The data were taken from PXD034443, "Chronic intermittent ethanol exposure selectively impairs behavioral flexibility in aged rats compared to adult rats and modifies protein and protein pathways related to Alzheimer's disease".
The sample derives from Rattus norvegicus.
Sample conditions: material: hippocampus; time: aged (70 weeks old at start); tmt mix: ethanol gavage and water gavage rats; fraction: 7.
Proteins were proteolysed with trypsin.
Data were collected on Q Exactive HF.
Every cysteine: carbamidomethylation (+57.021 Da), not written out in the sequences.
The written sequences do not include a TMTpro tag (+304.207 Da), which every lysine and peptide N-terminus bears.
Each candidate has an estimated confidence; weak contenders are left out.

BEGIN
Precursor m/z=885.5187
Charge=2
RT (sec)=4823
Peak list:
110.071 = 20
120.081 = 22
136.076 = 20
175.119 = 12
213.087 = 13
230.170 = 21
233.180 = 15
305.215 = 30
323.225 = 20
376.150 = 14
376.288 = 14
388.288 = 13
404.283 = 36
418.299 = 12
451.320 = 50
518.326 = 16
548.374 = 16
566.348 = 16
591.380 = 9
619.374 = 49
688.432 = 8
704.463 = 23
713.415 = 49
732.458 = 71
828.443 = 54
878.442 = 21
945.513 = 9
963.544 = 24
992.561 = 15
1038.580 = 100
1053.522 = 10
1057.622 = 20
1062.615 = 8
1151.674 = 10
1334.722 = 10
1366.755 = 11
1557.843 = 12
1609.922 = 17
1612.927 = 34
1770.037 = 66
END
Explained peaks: y1+ (451.32); y2+ (566.35); y3+ (713.42); y4+ (828.44); y6+ (1038.58); y7+ (1151.67); y9+ (1366.76); b1+ (404.28); b2+ (518.33); b3+ (619.37); b4+ (732.46); b7+ (1057.62); a1+ (376.29); a3+ (591.38); a4+ (704.46); p+ (1770.04); imm. F (120.08); intact tag (305.22)
First choice: VNTLPLN(deam)FDK
Est. probability: 99%
Alternative assignments: n/a
Mods: deamidation on N7; Calculated mass: 1769.0220 Da; Mass error: +0.5 ppm; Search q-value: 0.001; Measured neutral mass: 1769.023 Da